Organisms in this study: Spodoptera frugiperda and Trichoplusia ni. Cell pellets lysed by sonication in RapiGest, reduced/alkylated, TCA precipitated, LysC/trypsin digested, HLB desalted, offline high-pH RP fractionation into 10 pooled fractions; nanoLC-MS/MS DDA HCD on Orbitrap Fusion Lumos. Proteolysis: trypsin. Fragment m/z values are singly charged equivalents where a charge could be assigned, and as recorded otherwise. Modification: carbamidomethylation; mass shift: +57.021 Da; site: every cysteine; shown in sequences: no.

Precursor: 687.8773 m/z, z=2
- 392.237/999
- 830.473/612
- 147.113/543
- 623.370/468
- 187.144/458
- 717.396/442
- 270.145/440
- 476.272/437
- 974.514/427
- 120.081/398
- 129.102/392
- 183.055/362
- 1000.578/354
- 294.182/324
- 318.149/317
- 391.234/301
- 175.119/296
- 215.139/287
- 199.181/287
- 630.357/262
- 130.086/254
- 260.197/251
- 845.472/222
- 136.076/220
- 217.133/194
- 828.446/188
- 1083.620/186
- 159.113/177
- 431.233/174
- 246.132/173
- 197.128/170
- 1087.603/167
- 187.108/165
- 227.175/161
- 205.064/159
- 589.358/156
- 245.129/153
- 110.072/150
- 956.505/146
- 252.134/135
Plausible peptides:
  VSTLEQQISELK 0.99
Molecular formula: C59H103N15O22 | Precursor error: -0.1 ppm
Ions assigned:
129.102,y1-H2O
130.086,y1-NH3
147.113,y1
159.113,a2
187.108,b2
260.197,y2
270.145,b3-H2O
476.272,y4
589.358,y5
828.446,y7-NH3
845.472,y7
956.505,y8-H2O
974.514,y8
1087.603,y9